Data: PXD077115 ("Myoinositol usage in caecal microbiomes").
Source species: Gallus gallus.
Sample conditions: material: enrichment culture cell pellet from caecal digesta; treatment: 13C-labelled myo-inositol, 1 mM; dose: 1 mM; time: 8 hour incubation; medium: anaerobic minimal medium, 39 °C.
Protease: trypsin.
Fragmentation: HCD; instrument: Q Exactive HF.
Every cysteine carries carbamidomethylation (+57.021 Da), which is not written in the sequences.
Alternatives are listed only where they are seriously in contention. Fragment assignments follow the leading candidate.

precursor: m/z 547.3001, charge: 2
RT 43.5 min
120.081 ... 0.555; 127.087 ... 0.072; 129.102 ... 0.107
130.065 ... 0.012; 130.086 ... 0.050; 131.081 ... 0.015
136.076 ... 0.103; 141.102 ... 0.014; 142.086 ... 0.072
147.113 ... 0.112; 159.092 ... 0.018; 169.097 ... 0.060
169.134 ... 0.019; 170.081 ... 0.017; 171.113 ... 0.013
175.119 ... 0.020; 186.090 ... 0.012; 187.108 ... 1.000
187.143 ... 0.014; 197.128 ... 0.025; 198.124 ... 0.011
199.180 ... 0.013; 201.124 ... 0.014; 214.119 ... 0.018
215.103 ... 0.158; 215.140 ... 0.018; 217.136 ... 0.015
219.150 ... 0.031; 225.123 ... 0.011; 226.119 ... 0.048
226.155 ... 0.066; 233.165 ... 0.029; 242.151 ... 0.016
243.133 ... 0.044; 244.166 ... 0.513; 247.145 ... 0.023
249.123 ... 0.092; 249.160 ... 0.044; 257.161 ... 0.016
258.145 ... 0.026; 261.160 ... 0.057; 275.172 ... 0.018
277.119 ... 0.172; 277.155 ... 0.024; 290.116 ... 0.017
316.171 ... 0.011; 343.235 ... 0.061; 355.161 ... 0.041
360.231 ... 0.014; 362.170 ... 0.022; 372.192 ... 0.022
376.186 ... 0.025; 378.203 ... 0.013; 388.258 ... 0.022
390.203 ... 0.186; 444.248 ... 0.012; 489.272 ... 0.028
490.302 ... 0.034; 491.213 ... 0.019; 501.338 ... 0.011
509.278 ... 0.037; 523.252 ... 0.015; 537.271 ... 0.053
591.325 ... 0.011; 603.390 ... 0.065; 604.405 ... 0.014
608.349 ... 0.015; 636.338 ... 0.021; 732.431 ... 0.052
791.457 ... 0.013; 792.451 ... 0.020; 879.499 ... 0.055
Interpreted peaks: 147.11: y1 | 244.17: y2 | 343.24: y3 | 490.30: y4 | 603.39: y5 | 732.43: y6 | 879.50: y7 | 215.10: b2 | 362.17: b3 | 491.21: b4 | 129.10: y1-H2O | 130.09: y1-NH3 | 226.16: y2-H2O | 187.11: a2 | 169.13: VP-CO internal | 197.13: VP internal | 215.14: EL-CO internal | 219.15: VF-CO internal | 225.12: EL-H2O internal | 233.17: LF-CO internal | 243.13: EL internal | 247.15: VF internal | 249.12: FE-CO internal | 261.16: LF internal | 277.12: FE internal | 360.23: LFV internal | 372.19: FEL-H2O internal | 376.19: VFE internal | 390.20: FEL internal | 489.27: VFEL internal | 537.27: FELF internal | 120.08: imm(F)
Ranked matches:
  DVFELFVPK 0.99
Modified residues: none | Precursor mass error: +0.1 ppm | Intensity explained: 79% | Cleavages seen: 7 of 8 | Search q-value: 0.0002 | Protein match: 3'-phosphoadenosine 5'-phosphosulfate synthase 2 (PAPSS2, A0A8V0ZJE4)